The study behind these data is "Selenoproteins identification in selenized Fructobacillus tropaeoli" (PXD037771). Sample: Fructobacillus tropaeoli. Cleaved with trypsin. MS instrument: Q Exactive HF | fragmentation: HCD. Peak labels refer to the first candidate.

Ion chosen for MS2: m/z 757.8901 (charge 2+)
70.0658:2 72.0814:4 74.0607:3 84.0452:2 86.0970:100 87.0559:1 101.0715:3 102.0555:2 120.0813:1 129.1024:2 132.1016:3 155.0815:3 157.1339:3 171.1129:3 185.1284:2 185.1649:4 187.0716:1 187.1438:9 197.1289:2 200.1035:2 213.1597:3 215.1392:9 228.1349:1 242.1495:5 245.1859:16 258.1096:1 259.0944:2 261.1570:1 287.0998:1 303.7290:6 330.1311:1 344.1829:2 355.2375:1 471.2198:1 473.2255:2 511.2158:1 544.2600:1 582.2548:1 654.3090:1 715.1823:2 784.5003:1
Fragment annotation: y1 +L = 132.10 | y2 +L = 245.19 | b2 +TL = 215.14 | b3 +E = 344.18 | b4 +E = 473.23 | b5 +A = 544.26 | b2-H2O = 197.13 | b6-H2O = 654.31 | a1 = 74.06 | a2 = 187.14 | int AL-CO = 157.13 | int IG = 171.11 | int AL = 185.13 | int AQ = 200.10 | int NI = 228.13 | int IGA = 242.15 | int EE = 259.09 | int GDN = 287.10 | int EEA = 330.13 | immonium E-H2O = 84.05 | immonium L/I = 86.10 | immonium N = 87.06 | immonium Q = 101.07 | immonium E = 102.06
Best match: TLEEAQAGDNIGALL (prob. 80%) / other (prob. 20%)
Observed mass: 1513.766 Da